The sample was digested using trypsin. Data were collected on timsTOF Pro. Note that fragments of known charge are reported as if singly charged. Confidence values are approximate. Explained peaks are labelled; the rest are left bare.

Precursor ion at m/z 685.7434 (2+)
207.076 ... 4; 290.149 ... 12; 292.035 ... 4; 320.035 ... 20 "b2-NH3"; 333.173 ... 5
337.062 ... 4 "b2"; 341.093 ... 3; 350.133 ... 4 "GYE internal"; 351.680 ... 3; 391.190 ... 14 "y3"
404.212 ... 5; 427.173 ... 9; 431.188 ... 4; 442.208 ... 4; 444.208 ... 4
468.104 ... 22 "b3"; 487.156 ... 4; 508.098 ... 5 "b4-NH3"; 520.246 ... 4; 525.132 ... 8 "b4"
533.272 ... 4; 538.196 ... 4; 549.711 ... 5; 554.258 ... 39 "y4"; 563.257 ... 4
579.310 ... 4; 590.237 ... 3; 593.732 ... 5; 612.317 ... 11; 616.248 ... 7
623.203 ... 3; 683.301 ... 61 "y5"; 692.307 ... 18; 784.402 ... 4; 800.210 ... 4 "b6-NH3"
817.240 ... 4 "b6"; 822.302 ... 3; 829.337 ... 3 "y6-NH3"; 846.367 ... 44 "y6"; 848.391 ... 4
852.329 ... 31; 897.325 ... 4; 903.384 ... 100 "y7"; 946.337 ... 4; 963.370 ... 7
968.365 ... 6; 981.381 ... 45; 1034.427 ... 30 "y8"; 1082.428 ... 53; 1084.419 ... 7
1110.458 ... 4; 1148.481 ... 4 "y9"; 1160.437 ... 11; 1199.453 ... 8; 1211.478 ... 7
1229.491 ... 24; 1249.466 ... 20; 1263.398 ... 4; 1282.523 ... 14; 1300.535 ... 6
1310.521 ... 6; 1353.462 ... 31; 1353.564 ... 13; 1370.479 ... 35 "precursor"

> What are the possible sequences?
* C[Cysteinyl]NMGYEYSER | 90%